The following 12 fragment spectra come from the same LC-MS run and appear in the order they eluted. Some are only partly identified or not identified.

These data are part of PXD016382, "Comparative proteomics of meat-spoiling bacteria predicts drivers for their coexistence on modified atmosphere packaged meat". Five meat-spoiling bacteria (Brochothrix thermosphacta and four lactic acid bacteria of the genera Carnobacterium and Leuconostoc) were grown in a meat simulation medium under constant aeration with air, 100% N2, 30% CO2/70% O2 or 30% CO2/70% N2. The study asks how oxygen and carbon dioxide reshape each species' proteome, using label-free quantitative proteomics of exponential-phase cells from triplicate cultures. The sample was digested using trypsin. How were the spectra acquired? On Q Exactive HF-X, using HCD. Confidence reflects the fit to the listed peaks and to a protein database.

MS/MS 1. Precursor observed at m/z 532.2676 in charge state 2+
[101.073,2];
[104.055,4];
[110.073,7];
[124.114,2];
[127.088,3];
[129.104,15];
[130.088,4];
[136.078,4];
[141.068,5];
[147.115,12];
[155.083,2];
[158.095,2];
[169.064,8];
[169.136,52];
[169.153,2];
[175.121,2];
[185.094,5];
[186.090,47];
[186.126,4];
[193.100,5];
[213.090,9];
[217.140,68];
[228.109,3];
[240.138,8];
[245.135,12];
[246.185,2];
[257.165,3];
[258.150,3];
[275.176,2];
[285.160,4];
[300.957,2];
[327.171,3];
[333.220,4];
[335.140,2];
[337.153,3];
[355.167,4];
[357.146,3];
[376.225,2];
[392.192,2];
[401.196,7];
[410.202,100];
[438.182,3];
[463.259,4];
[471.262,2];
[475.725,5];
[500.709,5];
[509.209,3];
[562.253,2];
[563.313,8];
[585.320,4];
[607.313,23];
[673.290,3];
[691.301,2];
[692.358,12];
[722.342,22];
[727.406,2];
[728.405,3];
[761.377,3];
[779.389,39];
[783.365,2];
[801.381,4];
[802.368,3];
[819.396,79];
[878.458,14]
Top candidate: IMPDGSSTQK
How sure: 99%
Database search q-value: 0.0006; Protein match: Phage tail family protein (RAK27_06030, A0AAW9K114); Taxon: Carnobacterium maltaromaticum; Residues the ladder does not order: G5-S6
Ions assigned: 147.115 -> y1 | 275.176 -> y2 | 376.225 -> y3 | 463.259 -> y4 | 607.313 -> y6 | 722.342 -> y7 | 819.396 -> y8 | 410.202 -> y8²⁺ | 475.725 -> y9²⁺ | 245.135 -> b2 | 129.104 -> y1-H2O | 130.088 -> y1-NH3 | 257.165 -> y2-H2O | 258.150 -> y2-NH3 | 801.381 -> y8-H2O | 802.368 -> y8-NH3 | 401.196 -> y8-H2O²⁺ | 217.140 -> a2 | 185.094 -> PD-CO internal | 213.090 -> PD internal | 357.146 -> PDGS internal | 101.073 -> immonium Q | 104.055 -> immonium M

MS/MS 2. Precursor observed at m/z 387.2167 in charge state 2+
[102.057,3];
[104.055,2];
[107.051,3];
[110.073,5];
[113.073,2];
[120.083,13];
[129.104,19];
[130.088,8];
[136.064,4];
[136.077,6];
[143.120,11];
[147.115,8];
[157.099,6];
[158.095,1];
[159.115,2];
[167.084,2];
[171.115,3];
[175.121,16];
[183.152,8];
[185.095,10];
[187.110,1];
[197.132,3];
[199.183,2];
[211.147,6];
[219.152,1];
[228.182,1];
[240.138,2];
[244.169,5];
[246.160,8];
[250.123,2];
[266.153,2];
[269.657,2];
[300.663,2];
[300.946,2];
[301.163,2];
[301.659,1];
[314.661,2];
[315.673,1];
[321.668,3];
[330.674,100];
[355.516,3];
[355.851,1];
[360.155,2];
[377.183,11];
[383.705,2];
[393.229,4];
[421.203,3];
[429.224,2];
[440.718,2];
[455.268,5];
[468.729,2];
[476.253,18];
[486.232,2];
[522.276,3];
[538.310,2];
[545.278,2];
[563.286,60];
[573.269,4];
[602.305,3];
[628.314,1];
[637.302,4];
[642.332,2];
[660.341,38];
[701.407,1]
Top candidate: IPSVSDR
How sure: 99%
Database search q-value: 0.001; Residues the ladder does not order: S5-D6
Ions assigned: 175.121 -> y1 | 377.183 -> y3 | 476.253 -> y4 | 563.286 -> y5 | 660.341 -> y6 | 330.674 -> y6²⁺ | 211.147 -> b2 | 158.095 -> y1-NH3 | 360.155 -> y3-NH3 | 545.278 -> y5-H2O | 642.332 -> y6-H2O | 321.668 -> y6-H2O²⁺ | 183.152 -> a2 | 157.099 -> PS-CO internal | 159.115 -> SV-CO internal | 167.084 -> PS-H2O internal | 185.095 -> PS internal | 187.110 -> SV internal

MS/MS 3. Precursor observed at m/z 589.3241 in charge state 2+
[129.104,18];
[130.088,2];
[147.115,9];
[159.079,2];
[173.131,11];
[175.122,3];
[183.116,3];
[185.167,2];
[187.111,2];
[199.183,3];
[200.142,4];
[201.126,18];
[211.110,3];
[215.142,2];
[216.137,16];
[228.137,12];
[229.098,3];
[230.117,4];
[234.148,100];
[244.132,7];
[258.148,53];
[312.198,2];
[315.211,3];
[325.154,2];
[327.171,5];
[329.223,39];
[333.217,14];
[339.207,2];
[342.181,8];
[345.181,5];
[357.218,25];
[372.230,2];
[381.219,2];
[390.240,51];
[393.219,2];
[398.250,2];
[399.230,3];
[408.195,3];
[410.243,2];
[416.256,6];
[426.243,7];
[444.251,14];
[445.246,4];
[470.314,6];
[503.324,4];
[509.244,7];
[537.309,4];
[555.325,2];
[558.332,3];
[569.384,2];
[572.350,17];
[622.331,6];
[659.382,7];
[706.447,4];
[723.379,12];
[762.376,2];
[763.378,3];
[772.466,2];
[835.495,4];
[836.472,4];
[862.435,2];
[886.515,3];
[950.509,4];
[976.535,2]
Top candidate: LNNLTITGGM[Oxidation]K
How sure: 60%
Could also be: LNNITITGGM[Oxidation]K (prob. 30%)
Ions assigned (first sequence): 147.115 -> y1 | 408.195 -> y4 | 509.244 -> y5 | 622.331 -> y6 | 723.379 -> y7 | 836.472 -> y8 | 950.509 -> y9 | 228.137 -> b2 | 342.181 -> b3 | 129.104 -> y1-H2O | 130.088 -> y1-NH3 | 445.246 -> y5-CH4SO | 558.332 -> y6-CH4SO | 659.382 -> y7-CH4SO | 772.466 -> y8-CH4SO | 886.515 -> y9-CH4SO | 211.110 -> b2-NH3 | 325.154 -> b3-NH3 | 200.142 -> a2

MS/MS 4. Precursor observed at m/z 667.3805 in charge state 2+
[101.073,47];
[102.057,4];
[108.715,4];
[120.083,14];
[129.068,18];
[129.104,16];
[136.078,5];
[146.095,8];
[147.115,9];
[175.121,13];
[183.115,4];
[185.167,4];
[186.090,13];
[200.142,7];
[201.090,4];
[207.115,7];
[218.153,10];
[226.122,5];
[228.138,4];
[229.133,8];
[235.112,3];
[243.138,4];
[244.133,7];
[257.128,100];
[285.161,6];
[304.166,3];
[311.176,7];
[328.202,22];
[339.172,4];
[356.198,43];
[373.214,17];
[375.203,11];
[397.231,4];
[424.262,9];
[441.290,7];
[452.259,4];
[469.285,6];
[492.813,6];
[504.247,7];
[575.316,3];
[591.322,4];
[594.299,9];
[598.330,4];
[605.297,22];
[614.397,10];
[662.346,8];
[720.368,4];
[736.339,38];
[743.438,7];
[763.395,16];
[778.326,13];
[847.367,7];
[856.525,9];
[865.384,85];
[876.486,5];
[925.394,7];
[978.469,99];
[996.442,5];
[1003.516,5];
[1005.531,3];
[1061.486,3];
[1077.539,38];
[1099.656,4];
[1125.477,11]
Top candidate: AYDKLEPSVIAK
How sure: 90%
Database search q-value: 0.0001; Protein match: Arginine--tRNA ligase (argS, A0AAW9K761); Taxon: Carnobacterium maltaromaticum; Residues the ladder does not order: A1-Y2, P7-V9
Ions assigned: 147.115 -> y1 | 218.153 -> y2 | 614.397 -> y6 | 743.438 -> y7 | 856.525 -> y8 | 492.813 -> y9²⁺ | 1099.656 -> y10 | 235.112 -> b2 | 591.322 -> b5 | 720.368 -> b6 | 1003.516 -> b9 | 129.104 -> y1-H2O | 200.142 -> y2-H2O | 207.115 -> a2 | 102.057 -> immonium E | 136.078 -> immonium Y
Probable co-eluting peptide: AGQVIEMTEAER (2+), giving 129.068 -> b2 | 175.121 -> y1 | 257.128 -> b3 | 304.166 -> y2 | 356.198 -> b4 | 375.203 -> y3 | 469.285 -> b5 | 504.247 -> y4 | 598.330 -> b6 | 605.297 -> y5 | 736.339 -> y6 | 865.384 -> y7 | 978.469 -> y8 | 1077.539 -> y9

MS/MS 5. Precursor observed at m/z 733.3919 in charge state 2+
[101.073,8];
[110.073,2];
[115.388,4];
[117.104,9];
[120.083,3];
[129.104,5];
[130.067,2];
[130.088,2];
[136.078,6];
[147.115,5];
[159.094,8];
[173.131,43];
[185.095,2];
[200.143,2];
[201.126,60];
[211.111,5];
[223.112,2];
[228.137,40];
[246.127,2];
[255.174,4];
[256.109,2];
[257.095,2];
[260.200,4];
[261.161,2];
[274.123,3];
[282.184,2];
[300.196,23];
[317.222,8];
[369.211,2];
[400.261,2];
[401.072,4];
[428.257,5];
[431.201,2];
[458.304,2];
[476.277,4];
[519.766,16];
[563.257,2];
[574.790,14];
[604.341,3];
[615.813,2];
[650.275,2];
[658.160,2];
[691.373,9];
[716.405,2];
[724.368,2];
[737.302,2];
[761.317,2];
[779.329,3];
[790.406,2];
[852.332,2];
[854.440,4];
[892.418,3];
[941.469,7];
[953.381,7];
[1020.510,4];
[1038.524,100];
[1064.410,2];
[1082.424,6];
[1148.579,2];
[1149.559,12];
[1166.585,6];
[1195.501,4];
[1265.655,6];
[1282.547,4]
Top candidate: SIVQPSYSQSELK
How sure: 99%
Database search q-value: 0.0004; Protein match: tRNA (Adenine(22)-N(1))-methyltransferase TrmK (RAK27_04770, A0AAW9JZA4); Taxon: Carnobacterium maltaromaticum; Residues the ladder does not order: S1-I2, S10-E11
Ions assigned: 147.115 -> y1 | 260.200 -> y2 | 476.277 -> y4 | 604.341 -> y5 | 691.373 -> y6 | 854.440 -> y7 | 941.469 -> y8 | 1038.524 -> y9 | 519.766 -> y9²⁺ | 1166.585 -> y10 | 1265.655 -> y11 | 201.126 -> b2 | 300.196 -> b3 | 428.257 -> b4 | 129.104 -> y1-H2O | 130.088 -> y1-NH3 | 1020.510 -> y9-H2O | 1148.579 -> y10-H2O | 1149.559 -> y10-NH3 | 574.790 -> y10-H2O²⁺ | 282.184 -> b3-H2O | 173.131 -> a2 | 400.261 -> a4 | 185.095 -> PS internal | 200.143 -> VQ-CO internal | 228.137 -> VQ internal | 563.257 -> PSYSQ internal | 101.073 -> immonium Q | 136.078 -> immonium Y

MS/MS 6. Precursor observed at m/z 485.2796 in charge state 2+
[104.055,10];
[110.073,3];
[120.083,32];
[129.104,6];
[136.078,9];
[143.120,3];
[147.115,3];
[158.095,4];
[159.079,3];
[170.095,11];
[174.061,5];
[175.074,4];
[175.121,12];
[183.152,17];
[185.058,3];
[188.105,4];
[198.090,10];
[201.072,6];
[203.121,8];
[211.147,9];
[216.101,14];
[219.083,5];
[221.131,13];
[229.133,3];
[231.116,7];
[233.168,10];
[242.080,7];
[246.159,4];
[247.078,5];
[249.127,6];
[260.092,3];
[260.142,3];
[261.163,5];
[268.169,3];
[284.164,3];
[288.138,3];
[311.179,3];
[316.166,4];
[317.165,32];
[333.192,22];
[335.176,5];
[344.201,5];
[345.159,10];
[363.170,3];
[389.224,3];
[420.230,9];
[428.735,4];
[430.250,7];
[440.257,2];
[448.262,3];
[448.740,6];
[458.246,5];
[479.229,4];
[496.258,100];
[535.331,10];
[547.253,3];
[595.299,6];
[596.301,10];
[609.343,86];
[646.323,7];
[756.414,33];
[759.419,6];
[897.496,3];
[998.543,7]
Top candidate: LPIVDAEGR
How sure: 90%
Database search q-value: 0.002; Protein match: Inosine-5'-monophosphate dehydrogenase (guaB, A0AAW9K2J8); Taxon: Carnobacterium maltaromaticum; Residues the ladder does not order: D5-G8
Ions assigned: 175.121 -> y1 | 547.253 -> y5 | 646.323 -> y6 | 428.735 -> y8²⁺ | 211.147 -> b2 | 158.095 -> y1-NH3 | 183.152 -> a2
Probable co-eluting peptide: GGTFLYSAR (2+), giving 216.101 -> b3 | 246.159 -> y2 | 333.192 -> y3 | 363.170 -> b4 | 496.258 -> y4 | 609.343 -> y5 | 756.414 -> y6

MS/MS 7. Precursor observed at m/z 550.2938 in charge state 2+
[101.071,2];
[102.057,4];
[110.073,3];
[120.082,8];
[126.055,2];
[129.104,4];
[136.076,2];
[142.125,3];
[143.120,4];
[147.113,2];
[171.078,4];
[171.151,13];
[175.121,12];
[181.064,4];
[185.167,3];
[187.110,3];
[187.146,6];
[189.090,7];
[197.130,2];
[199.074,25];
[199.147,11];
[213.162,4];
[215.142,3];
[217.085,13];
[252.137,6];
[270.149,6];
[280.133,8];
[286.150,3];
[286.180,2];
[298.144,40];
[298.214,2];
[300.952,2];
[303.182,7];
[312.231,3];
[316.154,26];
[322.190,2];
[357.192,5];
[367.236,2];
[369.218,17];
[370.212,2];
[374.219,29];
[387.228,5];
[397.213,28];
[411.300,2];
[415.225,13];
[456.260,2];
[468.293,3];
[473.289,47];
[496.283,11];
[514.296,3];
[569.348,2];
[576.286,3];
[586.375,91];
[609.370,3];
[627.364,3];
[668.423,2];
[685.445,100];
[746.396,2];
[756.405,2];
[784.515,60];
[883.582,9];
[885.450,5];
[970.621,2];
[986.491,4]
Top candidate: LTEEGYFLK
How sure: 90%
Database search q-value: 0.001; Protein match: LysR family transcriptional regulator (RAK27_17315, A0AAW9JV67); Taxon: Carnobacterium maltaromaticum; Residues the ladder does not order: G5-L8
Ions assigned: 147.113 -> y1 | 627.364 -> y5 | 756.405 -> y6 | 885.450 -> y7 | 986.491 -> y8 | 215.142 -> b2 | 129.104 -> y1-H2O | 197.130 -> b2-H2O | 187.146 -> a2 | 102.057 -> immonium E | 120.082 -> immonium F | 136.076 -> immonium Y
Probable co-eluting peptide: ESVVVLVAQR (2+), giving 175.121 -> y1 | 217.085 -> b2 | 303.182 -> y2 | 316.154 -> b3 | 374.219 -> y3 | 415.225 -> b4 | 473.289 -> y4 | 514.296 -> b5 | 586.375 -> y5 | 685.445 -> y6 | 784.515 -> y7 | 883.582 -> y8 | 970.621 -> y9

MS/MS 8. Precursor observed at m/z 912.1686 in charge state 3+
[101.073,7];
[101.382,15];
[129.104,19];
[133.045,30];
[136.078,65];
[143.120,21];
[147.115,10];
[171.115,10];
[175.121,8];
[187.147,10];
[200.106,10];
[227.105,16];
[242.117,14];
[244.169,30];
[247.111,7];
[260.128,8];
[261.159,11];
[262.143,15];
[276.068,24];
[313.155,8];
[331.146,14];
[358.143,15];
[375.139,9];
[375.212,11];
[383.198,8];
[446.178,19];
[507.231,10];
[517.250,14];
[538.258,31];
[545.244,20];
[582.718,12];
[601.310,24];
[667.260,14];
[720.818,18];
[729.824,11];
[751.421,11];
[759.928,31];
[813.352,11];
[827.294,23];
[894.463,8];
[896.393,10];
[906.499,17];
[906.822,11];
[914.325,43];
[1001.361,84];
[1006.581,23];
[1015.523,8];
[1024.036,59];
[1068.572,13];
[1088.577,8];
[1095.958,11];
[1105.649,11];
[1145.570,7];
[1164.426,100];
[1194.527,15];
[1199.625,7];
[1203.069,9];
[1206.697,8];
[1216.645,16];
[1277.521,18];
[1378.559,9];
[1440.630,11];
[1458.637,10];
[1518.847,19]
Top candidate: QATVAKPAYSAQPNTTVTNFDILKR
How sure: 90%
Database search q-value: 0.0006; Protein match: Cell cycle protein GpsB (gpsB, A0AAW9JY55); Taxon: Carnobacterium maltaromaticum; Residues the ladder does not order: Q1-A2, T3-K6, P7-Q12, P13-T15, T18-K24
Ions assigned: 175.121 -> y1 | 1006.581 -> y8 | 1105.649 -> y9 | 1206.697 -> y10 | 1518.847 -> y13 | 759.928 -> y13²⁺ | 1068.572 -> y19²⁺ | 200.106 -> b2 | 1216.645 -> b12 | 751.421 -> y13-NH3²⁺ | 383.198 -> b4-NH3 | 1199.625 -> b12-NH3 | 101.073 -> a1 | 906.499 -> precursor-NH3³⁺ | 313.155 -> PNT internal | 136.078 -> immonium Y
Probable co-eluting peptide: GLC[Carbamidomethyl]DVGDGKYEYTIYSSC[Carbamidomethyl]C[Carbamidomethyl]NMDK (3+), giving 147.115 -> y1 | 171.115 -> b2 | 262.143 -> y2 | 331.146 -> b3 | 446.178 -> b4 | 507.231 -> y4 | 545.244 -> b5 | 667.260 -> y5 | 827.294 -> y6 | 914.325 -> y7 | 1001.361 -> y8 | 1164.426 -> y9 | 1194.527 -> b11 | 1277.521 -> y10 | 1378.559 -> y11 | 1458.637 -> b13

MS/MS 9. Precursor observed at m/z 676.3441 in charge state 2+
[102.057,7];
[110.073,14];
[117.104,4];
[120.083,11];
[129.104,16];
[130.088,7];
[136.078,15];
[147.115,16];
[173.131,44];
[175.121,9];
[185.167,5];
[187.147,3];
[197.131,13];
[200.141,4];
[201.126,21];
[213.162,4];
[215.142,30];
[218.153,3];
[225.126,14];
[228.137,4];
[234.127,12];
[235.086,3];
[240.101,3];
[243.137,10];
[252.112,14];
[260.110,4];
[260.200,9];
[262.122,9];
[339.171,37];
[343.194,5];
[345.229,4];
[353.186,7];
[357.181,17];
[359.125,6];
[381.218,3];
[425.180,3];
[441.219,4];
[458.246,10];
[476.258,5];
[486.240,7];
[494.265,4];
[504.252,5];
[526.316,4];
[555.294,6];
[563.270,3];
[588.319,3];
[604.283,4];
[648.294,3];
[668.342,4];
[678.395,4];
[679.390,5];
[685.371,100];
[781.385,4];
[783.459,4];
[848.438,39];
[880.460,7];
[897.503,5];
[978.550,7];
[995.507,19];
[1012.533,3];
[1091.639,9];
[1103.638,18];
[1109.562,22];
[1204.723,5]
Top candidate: ELNFYPNEVAR
How sure: 99%
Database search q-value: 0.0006; Protein match: LacI family DNA-binding transcriptional regulator (RAK27_09720, A0AAW9JR36); Taxon: Carnobacterium maltaromaticum; Residues the ladder does not order: E1-L2, N7-E8, V9-A10
Ions assigned: 175.121 -> y1 | 345.229 -> y3 | 588.319 -> y5 | 685.371 -> y6 | 343.194 -> y6²⁺ | 848.438 -> y7 | 995.507 -> y8 | 243.137 -> b2 | 357.181 -> b3 | 504.252 -> b4 | 668.342 -> y6-NH3 | 225.126 -> b2-H2O | 339.171 -> b3-H2O | 486.240 -> b4-H2O | 102.057 -> a1 | 215.142 -> a2 | 476.258 -> a4 | 200.141 -> LN-CO internal | 228.137 -> LN internal | 234.127 -> NF-CO internal | 262.122 -> NF internal | 120.083 -> immonium F | 136.078 -> immonium Y
Probable co-eluting peptide: SIVC[Carbamidomethyl]ETESGHYILTPDNGSLTHIR (4+), giving 201.126 -> b2 | 526.316 -> y4 | 783.459 -> y7 | 897.503 -> y8 | 1012.533 -> y9

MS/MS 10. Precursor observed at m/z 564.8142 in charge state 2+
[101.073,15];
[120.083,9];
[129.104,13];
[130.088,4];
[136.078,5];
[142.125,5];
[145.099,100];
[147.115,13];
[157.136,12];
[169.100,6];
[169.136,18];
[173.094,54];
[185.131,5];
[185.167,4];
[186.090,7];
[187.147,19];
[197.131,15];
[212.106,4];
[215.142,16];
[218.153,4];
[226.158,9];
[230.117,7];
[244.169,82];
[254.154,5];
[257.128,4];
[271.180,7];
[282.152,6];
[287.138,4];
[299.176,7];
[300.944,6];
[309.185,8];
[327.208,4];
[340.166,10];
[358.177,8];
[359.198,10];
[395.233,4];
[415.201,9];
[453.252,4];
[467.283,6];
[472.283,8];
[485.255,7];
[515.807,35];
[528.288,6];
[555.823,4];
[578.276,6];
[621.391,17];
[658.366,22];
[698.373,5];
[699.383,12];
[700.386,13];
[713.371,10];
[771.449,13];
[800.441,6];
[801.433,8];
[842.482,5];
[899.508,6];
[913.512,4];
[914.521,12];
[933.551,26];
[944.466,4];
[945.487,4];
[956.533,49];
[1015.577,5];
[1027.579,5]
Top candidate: TAGGAIWLDPK
How sure: 99%
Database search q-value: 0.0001; Residues the ladder does not order: none
Ions assigned: 147.115 -> y1 | 244.169 -> y2 | 359.198 -> y3 | 472.283 -> y4 | 658.366 -> y5 | 771.449 -> y6 | 842.482 -> y7 | 899.508 -> y8 | 956.533 -> y9 | 1027.579 -> y10 | 173.094 -> b2 | 230.117 -> b3 | 287.138 -> b4 | 358.177 -> b5 | 129.104 -> y1-H2O | 130.088 -> y1-NH3 | 226.158 -> y2-H2O | 212.106 -> b3-H2O | 340.166 -> b5-H2O | 453.252 -> b6-H2O | 145.099 -> a2 | 157.136 -> AI-CO internal | 185.131 -> AI internal | 186.090 -> AGG internal | 257.128 -> AGGA internal | 299.176 -> GGAI internal | 415.201 -> WLD internal | 528.288 -> IWLD internal

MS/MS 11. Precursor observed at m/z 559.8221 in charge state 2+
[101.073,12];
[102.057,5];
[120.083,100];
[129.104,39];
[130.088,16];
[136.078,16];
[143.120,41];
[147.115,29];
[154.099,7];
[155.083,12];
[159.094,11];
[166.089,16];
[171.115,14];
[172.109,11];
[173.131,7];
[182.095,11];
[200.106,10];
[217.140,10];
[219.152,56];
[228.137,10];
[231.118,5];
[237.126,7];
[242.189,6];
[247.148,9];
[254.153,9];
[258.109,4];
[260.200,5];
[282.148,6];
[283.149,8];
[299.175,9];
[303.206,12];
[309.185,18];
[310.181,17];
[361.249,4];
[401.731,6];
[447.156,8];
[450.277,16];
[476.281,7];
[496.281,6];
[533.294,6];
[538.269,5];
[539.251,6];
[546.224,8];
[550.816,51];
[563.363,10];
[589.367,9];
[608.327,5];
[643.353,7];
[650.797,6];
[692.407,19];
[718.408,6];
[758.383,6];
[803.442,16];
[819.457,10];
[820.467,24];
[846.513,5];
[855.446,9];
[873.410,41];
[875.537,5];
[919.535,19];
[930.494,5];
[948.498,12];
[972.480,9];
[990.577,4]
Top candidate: QAVQEIFGVK
How sure: 99%
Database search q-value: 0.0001; Protein match: Large ribosomal subunit protein uL23 (rplW, A0AAW9JV42); Taxon: Carnobacterium maltaromaticum; Residues the ladder does not order: G8-V9
Ions assigned: 147.115 -> y1 | 303.206 -> y3 | 450.277 -> y4 | 563.363 -> y5 | 692.407 -> y6 | 820.467 -> y7 | 919.535 -> y8 | 990.577 -> y9 | 200.106 -> b2 | 299.175 -> b3 | 129.104 -> y1-H2O | 130.088 -> y1-NH3 | 803.442 -> y7-NH3 | 401.731 -> y7-H2O²⁺ | 182.095 -> b2-H2O | 282.148 -> b3-NH3 | 538.269 -> b5-H2O | 539.251 -> b5-NH3 | 855.446 -> b8-H2O | 101.073 -> a1 | 172.109 -> a2 | 550.816 -> precursor-H2O²⁺ | 143.120 -> AV-CO internal | 171.115 -> AV internal | 228.137 -> VQ internal | 102.057 -> immonium E | 120.083 -> immonium F

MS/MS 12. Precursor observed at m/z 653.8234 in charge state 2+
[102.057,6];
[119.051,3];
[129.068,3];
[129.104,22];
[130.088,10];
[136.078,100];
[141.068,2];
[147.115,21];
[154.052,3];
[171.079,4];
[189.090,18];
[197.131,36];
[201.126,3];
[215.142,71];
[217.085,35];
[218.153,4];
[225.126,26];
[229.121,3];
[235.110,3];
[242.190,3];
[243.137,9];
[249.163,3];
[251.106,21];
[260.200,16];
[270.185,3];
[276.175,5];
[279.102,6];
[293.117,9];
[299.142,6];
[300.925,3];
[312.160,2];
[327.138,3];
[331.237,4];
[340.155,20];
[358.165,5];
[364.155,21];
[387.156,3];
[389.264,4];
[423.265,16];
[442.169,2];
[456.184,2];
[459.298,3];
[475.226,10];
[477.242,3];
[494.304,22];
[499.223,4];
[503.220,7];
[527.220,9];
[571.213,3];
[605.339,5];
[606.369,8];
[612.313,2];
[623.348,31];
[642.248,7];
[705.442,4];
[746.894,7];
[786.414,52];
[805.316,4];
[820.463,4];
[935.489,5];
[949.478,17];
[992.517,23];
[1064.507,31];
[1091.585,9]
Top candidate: ELDYYEAYLK
How sure: 99%
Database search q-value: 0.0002; Protein match: ABC transporter permease subunit (RAK27_10385, A0AAW9JQU6); Taxon: Carnobacterium maltaromaticum; Residues the ladder does not order: E1-L2
Ions assigned: 147.115 -> y1 | 260.200 -> y2 | 423.265 -> y3 | 494.304 -> y4 | 623.348 -> y5 | 786.414 -> y6 | 949.478 -> y7 | 1064.507 -> y8 | 243.137 -> b2 | 358.165 -> b3 | 129.104 -> y1-H2O | 130.088 -> y1-NH3 | 242.190 -> y2-H2O | 605.339 -> y5-H2O | 225.126 -> b2-H2O | 340.155 -> b3-H2O | 503.220 -> b4-H2O | 102.057 -> a1 | 215.142 -> a2 | 201.126 -> LD-CO internal | 229.121 -> LD internal | 235.110 -> AY internal | 251.106 -> DY-CO internal | 279.102 -> DY internal | 293.117 -> YE internal | 299.142 -> YY-CO internal | 327.138 -> YY internal | 364.155 -> YEA internal | 442.169 -> DYY internal | 456.184 -> YYE internal | 477.242 -> EAYL internal | 527.220 -> YYEA internal | 571.213 -> DYYE internal | 136.078 -> immonium Y
Probable co-eluting peptide: SEVGDDVFQLAK (2+), giving 217.085 -> b2 | 218.153 -> y2 | 331.237 -> y3 | 459.298 -> y4 | 606.369 -> y5 | 705.442 -> y6 | 820.463 -> y7 | 935.489 -> y8 | 992.517 -> y9 | 1091.585 -> y10